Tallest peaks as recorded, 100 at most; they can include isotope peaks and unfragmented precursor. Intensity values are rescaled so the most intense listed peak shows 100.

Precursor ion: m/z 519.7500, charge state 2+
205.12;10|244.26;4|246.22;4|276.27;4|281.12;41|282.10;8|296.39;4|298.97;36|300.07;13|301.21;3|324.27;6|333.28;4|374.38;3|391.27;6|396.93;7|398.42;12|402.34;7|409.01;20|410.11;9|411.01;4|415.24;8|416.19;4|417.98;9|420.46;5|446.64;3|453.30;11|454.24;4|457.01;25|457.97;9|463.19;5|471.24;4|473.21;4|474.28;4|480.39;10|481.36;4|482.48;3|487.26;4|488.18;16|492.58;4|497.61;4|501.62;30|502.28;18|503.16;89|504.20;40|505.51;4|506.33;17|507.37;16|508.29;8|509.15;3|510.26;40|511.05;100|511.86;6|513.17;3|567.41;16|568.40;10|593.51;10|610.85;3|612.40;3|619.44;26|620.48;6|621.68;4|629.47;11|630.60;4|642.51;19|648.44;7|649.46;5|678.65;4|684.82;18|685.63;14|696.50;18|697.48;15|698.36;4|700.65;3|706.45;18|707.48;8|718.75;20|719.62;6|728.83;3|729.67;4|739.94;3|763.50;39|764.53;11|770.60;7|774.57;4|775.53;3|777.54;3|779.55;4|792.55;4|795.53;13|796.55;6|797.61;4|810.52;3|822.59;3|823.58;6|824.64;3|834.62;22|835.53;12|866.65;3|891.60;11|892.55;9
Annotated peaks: 244.26 is y2; 391.27 is y3; 506.33 is y4; 619.44 is y5; 706.45 is y6; 763.50 is y7; 834.62 is y8; 417.98 is y8^2; 891.60 is y9; 205.12 is b2; 276.27 is b3; 333.28 is b4; 648.44 is b7; 795.53 is b8; 402.34 is b5-18; 511.05 is prec-18^2; 620.48 is y5 M+1; 707.48 is y6 M+1; 764.53 is y7 M+1; 796.55 is b8 M+1; 835.53 is y8 M+1
Suggested sequence: FGAGSLDM(+15.99)PK
Match confidence: very strong, 99%
Lower-ranked matches: none
Modifications: oxidation on M8
Chemical formula: C45H71N11O15S
Precursor error: +0.3 ppm
Intensity explained: 30%
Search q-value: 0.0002
Precursor neutral mass: 1037.485 Da
Order not fixed by the main ion series: P9-K10

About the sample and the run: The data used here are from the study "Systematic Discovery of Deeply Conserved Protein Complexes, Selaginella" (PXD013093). The sample comes from Selaginella moellendorffii. Sample conditions: run type: fraction series; material: green tissue; extract: native protein extract, size exclusion chromatography; fraction: SEC fraction 05. The proteins underwent trypsin digestion. Measurements were performed with Orbitrap Fusion Lumos as the instrument. Low-resolution MS/MS; allow 0.5 m/z on fragment masses.